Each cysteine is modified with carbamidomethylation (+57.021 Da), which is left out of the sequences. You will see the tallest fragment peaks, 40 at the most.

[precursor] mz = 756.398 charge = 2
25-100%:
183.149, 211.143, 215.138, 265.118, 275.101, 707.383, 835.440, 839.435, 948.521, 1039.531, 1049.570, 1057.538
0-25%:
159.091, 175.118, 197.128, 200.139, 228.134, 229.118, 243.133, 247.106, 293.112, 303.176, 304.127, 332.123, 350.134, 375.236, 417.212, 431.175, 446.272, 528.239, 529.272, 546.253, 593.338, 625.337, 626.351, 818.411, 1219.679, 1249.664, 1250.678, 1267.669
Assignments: {"175.118": "y1", "197.128": "int. IT-18", "215.138": "int. IT", "265.118": "a2", "275.101": "b2-18", "293.112": "b2", "332.123": "b3-18", "350.134": "b3", "375.236": "y3", "446.272": "y4", "546.253": "b5-18", "593.338": "y5", "707.383": "y6", "818.411": "y7-17", "835.440": "y7", "948.521": "y8", "1049.570": "y9", "1219.679": "y11"}
First choice: EYGITLQNFASIR (99%)
PTMs: none
Formula: C68H106N18O21
Monoisotopic mass: 1510.7780 Da
Matched intensity: 53%
Bonds covered: 10 of 12
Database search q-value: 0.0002
Observed mass: 1510.781 Da
Residues whose order the peaks leave open: E1-Y2, S11-I12

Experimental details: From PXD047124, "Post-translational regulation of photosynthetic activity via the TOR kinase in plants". Sample species: Nicotiana benthamiana. Sample conditions: material: leaf; treatment: biotin labelling; time: 30 min; extract: streptavidin enrichment of biotinylated proteins. Peptides were produced with trypsin as the protease. Acquisition: HCD on Q Exactive.